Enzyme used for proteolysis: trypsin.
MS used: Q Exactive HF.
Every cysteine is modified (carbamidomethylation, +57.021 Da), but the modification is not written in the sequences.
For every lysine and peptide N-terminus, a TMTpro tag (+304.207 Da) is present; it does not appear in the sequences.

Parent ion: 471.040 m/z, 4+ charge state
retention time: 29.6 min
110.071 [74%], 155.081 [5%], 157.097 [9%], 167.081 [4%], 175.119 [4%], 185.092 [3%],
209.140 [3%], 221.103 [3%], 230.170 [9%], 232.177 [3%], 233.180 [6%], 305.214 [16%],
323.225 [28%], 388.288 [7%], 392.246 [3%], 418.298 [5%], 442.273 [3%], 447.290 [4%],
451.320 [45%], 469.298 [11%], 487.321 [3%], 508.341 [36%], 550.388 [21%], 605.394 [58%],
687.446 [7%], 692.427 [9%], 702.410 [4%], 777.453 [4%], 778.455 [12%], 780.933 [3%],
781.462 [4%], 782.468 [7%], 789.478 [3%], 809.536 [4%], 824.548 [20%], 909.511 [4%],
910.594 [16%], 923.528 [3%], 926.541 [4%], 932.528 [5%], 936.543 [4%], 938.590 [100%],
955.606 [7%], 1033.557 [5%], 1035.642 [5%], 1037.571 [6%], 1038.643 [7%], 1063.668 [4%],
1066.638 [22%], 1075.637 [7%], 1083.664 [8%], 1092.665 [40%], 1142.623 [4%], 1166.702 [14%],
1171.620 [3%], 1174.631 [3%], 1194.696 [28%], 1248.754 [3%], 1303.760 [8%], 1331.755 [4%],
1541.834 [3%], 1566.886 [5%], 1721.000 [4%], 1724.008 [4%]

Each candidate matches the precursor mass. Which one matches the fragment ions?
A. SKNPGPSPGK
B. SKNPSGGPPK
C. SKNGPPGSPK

Candidate A. Tally of matched b and y ions: 10 for A, 5 for B and 7 for C.

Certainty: firm
Peak identities: b3 (938.590), y3 (605.394), y1 (451.320), b5 (1092.665), y2 (508.341), b2 (824.548), a3 (910.594), cleaved tag (305.214), int(PS-CO) (157.097), y4 (692.427), b5-NH3 (1075.637), int(PG) (155.081), b4 (1035.642), int(PS-H2O) (167.081), y5 (789.478), b1 (392.246), int(PS) (185.092)